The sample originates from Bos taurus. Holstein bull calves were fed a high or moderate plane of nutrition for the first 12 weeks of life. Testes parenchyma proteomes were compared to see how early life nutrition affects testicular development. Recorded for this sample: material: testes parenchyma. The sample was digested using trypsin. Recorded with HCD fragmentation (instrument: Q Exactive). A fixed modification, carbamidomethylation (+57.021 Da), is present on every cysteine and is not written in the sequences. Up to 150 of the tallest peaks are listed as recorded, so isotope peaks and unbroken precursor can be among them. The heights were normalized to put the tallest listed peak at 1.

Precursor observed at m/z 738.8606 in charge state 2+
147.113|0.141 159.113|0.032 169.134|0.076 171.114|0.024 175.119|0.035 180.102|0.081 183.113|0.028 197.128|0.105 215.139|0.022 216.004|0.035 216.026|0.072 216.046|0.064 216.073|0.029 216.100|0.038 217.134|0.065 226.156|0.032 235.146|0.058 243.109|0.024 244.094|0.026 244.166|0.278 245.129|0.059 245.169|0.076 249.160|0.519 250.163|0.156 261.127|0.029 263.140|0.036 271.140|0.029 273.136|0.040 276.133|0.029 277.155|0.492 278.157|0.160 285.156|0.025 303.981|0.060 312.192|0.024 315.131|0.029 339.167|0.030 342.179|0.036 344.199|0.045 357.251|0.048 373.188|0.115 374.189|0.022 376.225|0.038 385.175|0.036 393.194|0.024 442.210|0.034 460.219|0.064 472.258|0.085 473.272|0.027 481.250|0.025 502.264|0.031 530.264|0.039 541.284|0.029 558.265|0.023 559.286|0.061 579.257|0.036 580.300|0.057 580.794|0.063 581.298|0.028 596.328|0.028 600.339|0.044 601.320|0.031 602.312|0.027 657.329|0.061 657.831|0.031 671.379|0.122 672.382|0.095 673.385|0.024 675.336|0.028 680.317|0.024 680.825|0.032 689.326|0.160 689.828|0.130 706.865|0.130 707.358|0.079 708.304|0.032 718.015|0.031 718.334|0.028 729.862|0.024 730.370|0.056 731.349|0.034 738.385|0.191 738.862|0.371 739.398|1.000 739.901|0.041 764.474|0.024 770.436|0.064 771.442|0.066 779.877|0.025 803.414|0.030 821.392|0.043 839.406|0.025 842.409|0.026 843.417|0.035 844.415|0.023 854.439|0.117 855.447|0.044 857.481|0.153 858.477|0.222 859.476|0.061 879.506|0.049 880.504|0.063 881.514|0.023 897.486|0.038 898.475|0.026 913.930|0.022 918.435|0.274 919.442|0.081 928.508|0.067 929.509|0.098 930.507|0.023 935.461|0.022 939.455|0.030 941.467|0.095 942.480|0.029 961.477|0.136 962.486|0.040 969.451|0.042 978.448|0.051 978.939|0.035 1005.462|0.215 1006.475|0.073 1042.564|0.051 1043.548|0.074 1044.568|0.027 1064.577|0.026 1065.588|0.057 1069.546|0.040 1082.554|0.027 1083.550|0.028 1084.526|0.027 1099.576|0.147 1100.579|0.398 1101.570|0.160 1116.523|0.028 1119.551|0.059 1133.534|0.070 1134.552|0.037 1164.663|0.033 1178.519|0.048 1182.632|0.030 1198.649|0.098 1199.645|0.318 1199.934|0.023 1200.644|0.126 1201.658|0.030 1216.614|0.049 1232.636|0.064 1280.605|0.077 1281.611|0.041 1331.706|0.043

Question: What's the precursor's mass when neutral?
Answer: Take the m/z, subtract 1.00728, multiply what remains by 2, and you get 1475.707 Da.

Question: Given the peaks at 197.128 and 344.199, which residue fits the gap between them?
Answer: The gap amounts to 147.071; the matching residue is phenylalanine (F) at residue mass 147.068.

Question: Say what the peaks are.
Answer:
y1	175.119
y3	393.194
y5	579.257
y6	708.304
y7	821.392
y8	918.435
y9	1005.462
y10	1133.534
y11	1280.605
y12++	689.326
b2	197.128
b3	344.199
b4	472.258
b5	559.286
b8	898.475
b10	1084.526
y8-CH4SO	854.439
y9-CH4SO	941.467
y10-NH3	1116.523
y10-H2O++	558.265
y12-CH4SO++	657.329
y12-H2O++	680.317
y12-NH3++	680.825
b5-H2O	541.284
a2	169.134
prec-CH4SO++	706.865
prec-H2O++	729.862
prec++	738.862
y12-CH4SO++ isotope	657.831
y12++ isotope	689.828
y8-CH4SO isotope	855.447
y8 isotope	919.442
y11 isotope	1281.611

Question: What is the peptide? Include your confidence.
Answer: VPFQSPLEADM(ox)AR
Probability correct: 99%
Probable co-eluting peptide: IYVGNASVAQDIPK, charge 2, m/z 737.90; its peaks: y1 147.113, y2 244.166, b2 277.155, y3 357.251, b3 376.225, y5 600.339, y6 671.379, y9 928.508, y11 1099.576, y12 1198.649